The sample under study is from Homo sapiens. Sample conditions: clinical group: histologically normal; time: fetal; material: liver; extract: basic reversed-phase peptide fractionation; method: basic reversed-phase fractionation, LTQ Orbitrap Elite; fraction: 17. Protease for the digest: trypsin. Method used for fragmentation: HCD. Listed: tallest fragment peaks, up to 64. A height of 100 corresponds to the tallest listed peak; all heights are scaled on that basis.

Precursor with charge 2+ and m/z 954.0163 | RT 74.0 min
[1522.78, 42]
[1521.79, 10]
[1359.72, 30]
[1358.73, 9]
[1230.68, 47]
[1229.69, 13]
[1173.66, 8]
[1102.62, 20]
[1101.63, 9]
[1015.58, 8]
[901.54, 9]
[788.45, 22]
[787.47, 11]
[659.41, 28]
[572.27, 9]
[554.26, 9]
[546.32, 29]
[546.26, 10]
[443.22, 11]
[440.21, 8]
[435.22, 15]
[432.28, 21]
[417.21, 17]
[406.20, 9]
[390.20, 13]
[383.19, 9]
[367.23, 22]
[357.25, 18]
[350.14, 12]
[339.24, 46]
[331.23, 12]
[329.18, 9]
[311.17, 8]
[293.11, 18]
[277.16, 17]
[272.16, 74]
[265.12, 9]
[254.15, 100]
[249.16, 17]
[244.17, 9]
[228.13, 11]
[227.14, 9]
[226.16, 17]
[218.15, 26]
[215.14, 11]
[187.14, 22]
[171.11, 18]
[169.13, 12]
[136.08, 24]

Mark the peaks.
218.15 = y2 +AK, 331.23 = y3 +I, 432.28 = y4 +T, 546.32 = y5 +N, 659.41 = y6 +L, 788.45 = y7 +Q(deam), 901.54 = y8 +I, 1015.58 = y9 +N, 1102.62 = y10 +S, 1173.66 = y11 +A, 1230.68 = y12 +G, 1359.72 = y13 +E, 1522.78 = y14 +Y, 171.11 = b2 +IG, 272.16 = b3 +T, 254.15 = b3-18, 367.23 = b4-18, 244.17 = a3, 187.14 = int TI-28, 215.14 = int TI, 228.13 = int NI, 249.16 = int IY-28, 265.12 = int YE-28, 277.16 = int IY, 293.11 = int YE, 311.17 = int LNT-18, 329.18 = int LNT, 350.14 = int YEG, 406.20 = int IYE, 435.22 = int GTIY, 136.08 = imm. Y

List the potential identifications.
IGTIYEGASNIQ(deam)LNTIAK - 0.85; alternatively something else - 0.15

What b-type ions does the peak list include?
b2 and b3.

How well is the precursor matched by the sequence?
From the calculated m/z, 954.0097, an error of +7.0 ppm follows.

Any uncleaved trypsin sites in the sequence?
Zero.

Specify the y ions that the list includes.
y2, y3, y4, y5, y6, y7, y8, y9, y10, y11, y12, y13 and y14.